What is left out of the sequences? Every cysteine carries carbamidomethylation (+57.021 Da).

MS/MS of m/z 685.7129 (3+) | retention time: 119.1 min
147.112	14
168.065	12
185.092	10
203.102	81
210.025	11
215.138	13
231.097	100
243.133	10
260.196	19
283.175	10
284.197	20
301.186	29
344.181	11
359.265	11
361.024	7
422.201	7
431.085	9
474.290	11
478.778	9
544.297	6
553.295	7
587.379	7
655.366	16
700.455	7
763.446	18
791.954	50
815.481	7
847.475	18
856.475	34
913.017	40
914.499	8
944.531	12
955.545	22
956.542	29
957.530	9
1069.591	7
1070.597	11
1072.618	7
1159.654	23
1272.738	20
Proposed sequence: TEIEGPGVLSKEDIIDVLK (0.99)
Mods: none | Chemical formula: C91H155N21O32 | Calculated monoisotopic mass: 2054.1147 Da | Cleavages seen: 15 of 18 | Neutral mass: 2054.117 Da | Order taken from the database: T1-E2, P6-V8
Ions assigned:
| m/z | ion |
|---|---|
| 147.112 | y1 |
| 203.102 | a2 |
| 215.138 | EI-CO internal |
| 231.097 | b2 |
| 243.133 | EI internal |
| 260.196 | y2 |
| 344.181 | b3 |
| 359.265 | y3 |
| 474.290 | y4 |
| 587.379 | y5 |
| 700.455 | y6 |
| 763.446 | y14(2+) |
| 791.954 | y15(2+) |
| 815.481 | y7 |
| 847.475 | y16-H2O(2+) |
| 856.475 | y16(2+) |
| 913.017 | y17(2+) |
| 944.531 | y8 |
| 1072.618 | y9 |
| 1159.654 | y10 |
| 1272.738 | y11 |

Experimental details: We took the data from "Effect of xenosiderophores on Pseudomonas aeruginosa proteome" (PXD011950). Source species: Pseudomonas aeruginosa PAO1. Sample conditions: strain: PAO1; material: cell lysate; medium: iron-starvation medium. The protein sample was treated with trypsin for digestion. Acquisition instrument: Q Exactive.